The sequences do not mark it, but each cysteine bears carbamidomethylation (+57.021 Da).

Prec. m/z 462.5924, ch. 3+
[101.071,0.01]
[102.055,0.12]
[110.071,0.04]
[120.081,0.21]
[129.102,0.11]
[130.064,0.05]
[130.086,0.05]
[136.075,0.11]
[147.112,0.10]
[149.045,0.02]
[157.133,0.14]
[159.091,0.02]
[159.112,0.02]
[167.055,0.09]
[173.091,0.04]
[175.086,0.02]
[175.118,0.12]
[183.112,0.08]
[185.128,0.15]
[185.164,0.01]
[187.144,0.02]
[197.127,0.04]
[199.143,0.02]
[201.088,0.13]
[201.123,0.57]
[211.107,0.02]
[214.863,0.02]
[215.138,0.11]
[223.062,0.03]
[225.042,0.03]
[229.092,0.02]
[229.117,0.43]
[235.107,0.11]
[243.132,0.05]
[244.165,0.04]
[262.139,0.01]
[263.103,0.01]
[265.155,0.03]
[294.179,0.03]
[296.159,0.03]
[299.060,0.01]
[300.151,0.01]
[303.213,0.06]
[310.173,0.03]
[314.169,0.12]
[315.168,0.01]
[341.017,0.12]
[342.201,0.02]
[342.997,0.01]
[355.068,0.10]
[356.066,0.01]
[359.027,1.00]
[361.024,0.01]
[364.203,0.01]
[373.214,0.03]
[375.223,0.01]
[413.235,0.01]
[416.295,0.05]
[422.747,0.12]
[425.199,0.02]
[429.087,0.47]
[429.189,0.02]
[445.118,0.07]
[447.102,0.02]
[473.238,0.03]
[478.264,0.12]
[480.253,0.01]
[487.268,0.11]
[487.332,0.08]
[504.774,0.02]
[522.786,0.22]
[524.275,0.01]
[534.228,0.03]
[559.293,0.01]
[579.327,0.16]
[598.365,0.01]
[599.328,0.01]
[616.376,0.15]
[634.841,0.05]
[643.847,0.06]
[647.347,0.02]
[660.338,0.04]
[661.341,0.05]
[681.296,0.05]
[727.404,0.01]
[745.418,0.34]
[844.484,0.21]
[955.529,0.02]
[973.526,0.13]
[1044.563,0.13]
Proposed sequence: VELAEVEEALKR
Probability correct: 99%
Modifications: none
Monoisotopic mass: 1384.7562 Da
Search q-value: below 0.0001
Protein: Uncharacterized protein (A0A7M7HC85)
Location: 67-78
Species: Nasonia vitripennis
Measured neutral mass: 1384.755 Da
Peak annotations: 175.118 is y1+ | 303.213 is y2+ | 416.295 is y3+ | 487.332 is y4+ | 616.376 is y5+ | 745.418 is y6+ | 373.214 is y6++ | 844.484 is y7+ | 422.747 is y7++ | 973.526 is y8+ | 487.268 is y8++ | 1044.563 is y9+ | 522.786 is y9++ | 579.327 is y10++ | 643.847 is y11++ | 229.117 is b2+ | 342.201 is b3+ | 413.235 is b4+ | 598.365 is y5-H2O+ | 727.404 is y6-H2O+ | 364.203 is y6-H2O++ | 478.264 is y8-H2O++ | 634.841 is y11-H2O++ | 211.107 is b2-H2O+ | 201.123 is a2+ | 157.133 is internal LA-CO | 173.091 is internal AE-CO | 185.128 is internal LA | 201.088 is internal AE | 215.138 is internal EL-CO | 243.132 is internal EL | 296.159 is internal ELA-H2O | 314.169 is internal ELA | 102.055 is E immonium

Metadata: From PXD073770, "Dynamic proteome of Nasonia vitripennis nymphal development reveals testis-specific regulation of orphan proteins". Sample: Nasonia vitripennis. Protein cleavage by trypsin. The instrument in this experiment was Q Exactive HF.